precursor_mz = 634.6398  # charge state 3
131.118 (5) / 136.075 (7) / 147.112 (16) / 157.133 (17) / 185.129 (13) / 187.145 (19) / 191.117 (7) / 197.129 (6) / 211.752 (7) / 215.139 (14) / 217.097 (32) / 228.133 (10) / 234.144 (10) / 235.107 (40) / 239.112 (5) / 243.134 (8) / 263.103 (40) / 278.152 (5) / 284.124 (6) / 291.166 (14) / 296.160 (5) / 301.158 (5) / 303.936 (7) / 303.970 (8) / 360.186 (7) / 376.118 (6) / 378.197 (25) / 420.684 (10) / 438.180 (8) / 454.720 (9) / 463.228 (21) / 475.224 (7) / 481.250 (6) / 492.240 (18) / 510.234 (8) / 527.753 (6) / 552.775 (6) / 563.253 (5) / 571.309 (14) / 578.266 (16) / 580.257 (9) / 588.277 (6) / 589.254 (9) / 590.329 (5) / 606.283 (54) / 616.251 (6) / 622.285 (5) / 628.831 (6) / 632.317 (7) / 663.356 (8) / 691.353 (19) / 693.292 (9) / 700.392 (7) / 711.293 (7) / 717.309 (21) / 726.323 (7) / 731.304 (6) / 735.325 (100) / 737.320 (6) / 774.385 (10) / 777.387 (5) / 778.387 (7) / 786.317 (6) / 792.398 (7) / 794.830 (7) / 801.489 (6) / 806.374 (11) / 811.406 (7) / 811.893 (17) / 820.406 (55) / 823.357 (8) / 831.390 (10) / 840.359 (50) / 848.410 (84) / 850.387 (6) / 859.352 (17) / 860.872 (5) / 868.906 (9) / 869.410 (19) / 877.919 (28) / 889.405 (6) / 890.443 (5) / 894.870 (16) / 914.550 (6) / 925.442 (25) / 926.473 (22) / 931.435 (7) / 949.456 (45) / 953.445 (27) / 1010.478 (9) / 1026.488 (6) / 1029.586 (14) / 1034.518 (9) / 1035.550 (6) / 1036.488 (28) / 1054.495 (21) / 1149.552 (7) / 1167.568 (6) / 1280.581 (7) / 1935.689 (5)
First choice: FDSGRYNLTLENNSGSK
Match confidence: 99%
Formula: C80H124N24O30
Explained intensity: 62%
Bond coverage: 14 of 16
From protein: Titin (Ttn, A2ASS6)
Taxon: Mus musculus
Labelled peaks: 136.075 immonium Y; 147.112 y1; 187.145 LT-CO internal; 197.129 LT-H2O internal; 215.139 LT internal; 228.133 NL internal; 234.144 y2; 235.107 a2; 243.134 LE internal; 263.103 b2; 291.166 y3; 360.186 y4-H2O; 378.197 y4; 420.684 b7++; 475.224 y9++; 492.240 y5; 527.753 b9++; 563.253 b5; 588.277 y6-H2O; 589.254 y6-NH3; 606.283 y6; 717.309 y7-H2O; 726.323 b6; 735.325 y7; 806.374 b14++; 811.406 y15-H2O++; 811.893 y15-NH3++; 820.406 y15++; 831.390 y8-NH3; 840.359 b7; 848.410 y8; 868.906 y16-H2O++; 869.410 y16-H2O++ isotope; 877.919 y16++; 931.435 y9-H2O; 949.456 y9; 953.445 b8; 1036.488 b9-H2O; 1054.495 b9; 1149.552 b10-H2O; 1167.568 b10

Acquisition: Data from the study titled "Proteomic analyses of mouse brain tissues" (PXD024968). The sample was sourced from Mus musculus. Digest: trypsin. Acquisition details: instrument Q Exactive HF, fragmentation HCD.